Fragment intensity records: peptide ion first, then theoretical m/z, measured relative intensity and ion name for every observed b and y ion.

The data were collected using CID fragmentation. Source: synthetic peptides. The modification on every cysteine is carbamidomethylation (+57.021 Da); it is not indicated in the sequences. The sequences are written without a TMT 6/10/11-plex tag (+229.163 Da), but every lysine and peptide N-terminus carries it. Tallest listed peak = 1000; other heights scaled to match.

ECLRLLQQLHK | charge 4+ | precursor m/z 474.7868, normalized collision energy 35
257.171 [230] "y2^2+"
313.713 [50] "y3^2+"
359.213 [50] "b1"
370.240 [20] "y7^3+"
376.276 [470] "y1"
377.742 [100] "y4^2+"
394.718 [70] "b4^2+"
441.772 [20] "y5^2+"
451.260 [80] "b5^2+"
459.968 [20] "y9^3+"
498.314 [150] "y6^2+"
507.802 [360] "b6^2+"
513.335 [710] "y2"
519.243 [40] "b2"
554.856 [60] "y7^2+"
571.831 [500] "b7^2+"
626.419 [60] "y3"
632.328 [20] "b3"
635.861 [1000] "b8^2+"
692.403 [540] "b9^2+"
760.932 [20] "b10^2+"
769.464 [10] "y10^2+"

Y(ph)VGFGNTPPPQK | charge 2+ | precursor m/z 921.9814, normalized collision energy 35
376.276 [70] "y1"
473.200 [90] "b1"
504.334 [10] "y2"
572.268 [50] "b2"
601.387 [140] "y3"
629.290 [30] "b3"
698.440 [200] "y4"
776.358 [80] "b4"
795.493 [1000] "y5"
833.380 [40] "b5"
896.540 [90] "y6"
947.423 [130] "b6"
1010.583 [20] "y7"
1048.470 [130] "b7"
1067.605 [60] "y8"
1145.523 [20] "b8"
1214.673 [30] "y9"
1242.576 [10] "b9"
1271.695 [70] "y10"
1370.763 [60] "y11"
1467.687 [40] "b11"

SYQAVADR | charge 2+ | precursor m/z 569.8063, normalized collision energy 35
175.119 [310] "y1"
230.629 [120] "y4^2+"
290.146 [20] "y2"
317.202 [80] "b1"
361.183 [40] "y3"
460.251 [50] "y4"
480.266 [90] "b2"
531.289 [100] "y5"
608.324 [140] "b3"
659.347 [70] "y6"
679.361 [280] "b4"
778.430 [360] "b5"
822.410 [110] "y7"
849.467 [180] "b6"
964.494 [1000] "b7"

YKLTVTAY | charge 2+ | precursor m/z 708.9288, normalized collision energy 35
393.234 [20] "b1"
482.815 [270] "b4^2+"
532.349 [580] "b5^2+"
582.873 [560] "b6^2+"
618.392 [1000] "b7^2+"
667.366 [20] "y6"
750.491 [30] "b2"
863.576 [30] "b3"
964.623 [50] "b4"
1024.624 [40] "y7"
1063.692 [60] "b5"
1164.739 [20] "b6"